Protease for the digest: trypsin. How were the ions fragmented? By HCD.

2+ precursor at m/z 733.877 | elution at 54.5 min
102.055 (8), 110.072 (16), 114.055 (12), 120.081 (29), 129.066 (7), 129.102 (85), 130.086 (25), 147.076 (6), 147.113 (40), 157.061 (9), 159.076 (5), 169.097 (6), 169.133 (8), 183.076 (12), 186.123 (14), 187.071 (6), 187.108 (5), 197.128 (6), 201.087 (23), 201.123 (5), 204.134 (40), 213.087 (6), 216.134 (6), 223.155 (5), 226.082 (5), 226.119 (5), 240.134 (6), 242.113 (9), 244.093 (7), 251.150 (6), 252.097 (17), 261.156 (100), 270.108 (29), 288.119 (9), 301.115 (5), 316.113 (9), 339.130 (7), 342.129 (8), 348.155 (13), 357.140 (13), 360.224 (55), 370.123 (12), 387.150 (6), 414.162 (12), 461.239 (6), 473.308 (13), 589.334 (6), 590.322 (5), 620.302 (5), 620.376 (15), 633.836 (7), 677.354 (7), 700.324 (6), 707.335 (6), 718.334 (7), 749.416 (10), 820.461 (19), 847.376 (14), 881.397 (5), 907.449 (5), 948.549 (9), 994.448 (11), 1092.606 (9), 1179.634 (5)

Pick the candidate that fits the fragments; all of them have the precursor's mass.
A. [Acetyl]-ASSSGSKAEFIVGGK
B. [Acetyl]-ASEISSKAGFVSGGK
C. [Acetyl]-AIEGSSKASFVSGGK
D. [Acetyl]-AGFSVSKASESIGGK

Candidate A: [Acetyl]-ASSSGSKAEFIVGGK.

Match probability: 99%
Peak assignments:
102.055,E immonium
114.055,b1
120.081,F immonium
129.102,y1-H2O
130.086,y1-NH3
147.113,y1
183.076,b2-H2O
186.123,y2-H2O
187.108,y2-NH3
201.087,b2
204.134,y2
216.134,internal SK
261.156,y3
270.108,b3-H2O
288.119,b3
348.155,internal AEF
357.140,b4-H2O
360.224,y4
414.162,b5-H2O
461.239,internal AEFI
473.308,y5
590.322,y12²⁺
620.376,y6
633.836,y13²⁺
677.354,y14²⁺
700.324,b8-H2O
718.334,b8
749.416,y7
820.461,y8
847.376,b9
948.549,y9
994.448,b10
1092.606,y11
1179.634,y12